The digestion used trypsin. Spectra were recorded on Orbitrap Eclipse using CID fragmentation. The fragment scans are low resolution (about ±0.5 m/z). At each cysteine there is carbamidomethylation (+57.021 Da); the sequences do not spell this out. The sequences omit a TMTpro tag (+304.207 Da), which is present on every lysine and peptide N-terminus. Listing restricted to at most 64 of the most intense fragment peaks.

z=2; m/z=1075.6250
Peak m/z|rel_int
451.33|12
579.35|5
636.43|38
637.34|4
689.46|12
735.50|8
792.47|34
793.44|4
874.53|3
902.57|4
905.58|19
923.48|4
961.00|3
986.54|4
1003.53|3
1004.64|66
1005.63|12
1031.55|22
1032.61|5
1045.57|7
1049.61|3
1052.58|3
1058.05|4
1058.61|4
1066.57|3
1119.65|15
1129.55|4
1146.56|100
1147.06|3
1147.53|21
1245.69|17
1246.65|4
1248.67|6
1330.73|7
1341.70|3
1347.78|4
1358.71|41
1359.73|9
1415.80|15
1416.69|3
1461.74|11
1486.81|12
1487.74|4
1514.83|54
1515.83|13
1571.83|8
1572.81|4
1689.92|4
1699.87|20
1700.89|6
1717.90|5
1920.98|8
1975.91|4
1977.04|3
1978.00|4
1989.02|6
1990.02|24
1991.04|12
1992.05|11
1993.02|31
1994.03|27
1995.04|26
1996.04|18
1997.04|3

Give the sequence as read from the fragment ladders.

The precursor's neutral mass is 2149.235 Da, given m/z 1075.6250 and charge 2+.

With water plus a proton (19.018) as the starting point, the y ladder from the C-terminus reads:
y1 451.33: +432.31 = K(+304.21)
y2 579.35: +128.02 = Q
y3 636.43: +57.08 = G
y4 735.50: +99.07 = V
y5 792.47: +56.97 = G
y6 905.58: +113.11 = L/I
y7 1004.64: +99.06 = V
y8 1119.65: +115.01 = D
y9 1248.67: +129.02 = E
y10 1347.78: +99.11 = V
y11 1461.74: +113.96 = N
y13 1689.92: +228.18 = a mass that would fit D + L/I, or E + V, or M + P, or N + N
Taking the last y ion from MH+ leaves 460.32 = R with the terminal +304.21

b ladder (N-terminus first), start = proton (1.007):
b? 689.46: +688.45 = a gap, left open
b? 902.57: +213.11 = a mass that would fit G + R, or N + V
b? 1031.55: +128.98 = E
b? 1146.56: +115.01 = D
b? 1245.69: +99.13 = V
b? 1358.71: +113.02 = L/I
b? 1415.80: +57.09 = G
b? 1514.83: +99.03 = V
b? 1571.83: +57.00 = G
b? 1699.87: +128.04 = Q
The gap from the last b ion to the whole peptide (MH+, less water) is 432.36, which corresponds to K(+304.21)

So far the sequence reads R[228.18]NVEDVLGVGQK, with masses in place of the unread parts. L = Leu or Ile.

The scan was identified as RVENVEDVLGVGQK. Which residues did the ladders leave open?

228.18 = VE (calculated 228.111)
The whole peptide comes to 2149.235 Da, against 2149.235 measured.

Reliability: 99%
Assignments: 451.33 y(1); 579.35 y(2); 636.43 y(3); 637.34 y(3) isotope; 689.46 b(3); 735.50 y(4); 792.47 y(5); 793.44 y(5) isotope; 874.53 a(5); 902.57 b(5); 905.58 y(6); 986.54 y(7)-H2O; 1003.53 a(6); 1004.64 y(7); 1005.63 y(7) isotope; 1031.55 b(6); 1032.61 b(6) isotope; 1066.57 parent-H2O++; 1119.65 y(8); 1129.55 b(7)-NH3; 1146.56 b(7); 1245.69 b(8); 1246.65 b(8) isotope; 1248.67 y(9); 1341.70 b(9)-NH3; 1347.78 y(10); 1358.71 b(9); 1359.73 b(9) isotope; 1415.80 b(10); 1416.69 b(10) isotope; 1461.74 y(11); 1486.81 a(11); 1514.83 b(11); 1515.83 b(11) isotope; 1571.83 b(12); 1689.92 y(13); 1699.87 b(13); 1700.89 b(13) isotope